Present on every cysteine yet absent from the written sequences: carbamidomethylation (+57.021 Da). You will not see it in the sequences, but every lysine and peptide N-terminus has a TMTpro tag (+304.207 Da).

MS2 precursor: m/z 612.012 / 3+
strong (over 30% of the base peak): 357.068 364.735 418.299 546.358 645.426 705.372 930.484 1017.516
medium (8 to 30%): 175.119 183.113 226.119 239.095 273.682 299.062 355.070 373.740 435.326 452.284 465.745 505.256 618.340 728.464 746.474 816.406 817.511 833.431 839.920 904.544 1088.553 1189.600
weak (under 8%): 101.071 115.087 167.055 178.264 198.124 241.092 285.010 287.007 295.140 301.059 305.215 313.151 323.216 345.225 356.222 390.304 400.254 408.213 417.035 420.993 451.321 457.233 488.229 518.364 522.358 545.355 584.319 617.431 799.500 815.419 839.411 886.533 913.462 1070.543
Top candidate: LQVTASPQSLCGLR, 99%
Modifications: only the fixed ones
Calculated monoisotopic mass: 1833.0103 Da
Matched intensity: 69%
Cleavages seen: 12 of 13
Fragment annotation: 101.071 is imm(Q), 175.119 is y1, 198.124 is internal PQ-CO, 226.119 is internal PQ, 295.140 is internal SPQ-H2O, 305.215 is intact tag, 313.151 is internal SPQ, 345.225 is y3, 390.304 is a1, 408.213 is y7-H2O++, 418.299 is b1, 457.233 is y8-NH3++, 465.745 is y8++, 488.229 is y4-NH3, 505.256 is y4, 518.364 is a2, 546.358 is b2, 617.431 is a3, 618.340 is y5, 645.426 is b3, 705.372 is y6, 728.464 is b4-H2O, 746.474 is b4, 799.500 is b5-H2O, 815.419 is y7-H2O, 816.406 is y7-NH3, 817.511 is b5, 833.431 is y7, 886.533 is b6-H2O, 904.544 is b6, 913.462 is y8-NH3, 930.484 is y8, 1017.516 is y9, 1070.543 is y10-H2O, 1088.553 is y10, 1189.600 is y11

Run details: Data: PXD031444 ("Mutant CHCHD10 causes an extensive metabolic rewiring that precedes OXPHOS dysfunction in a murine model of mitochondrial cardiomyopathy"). This one is from Mus musculus. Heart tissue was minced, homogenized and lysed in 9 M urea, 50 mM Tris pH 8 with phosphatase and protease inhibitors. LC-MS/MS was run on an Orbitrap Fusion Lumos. Protein digestion was performed with trypsin. The fragmentation method was HCD, and the measurements were made on Orbitrap Fusion Lumos.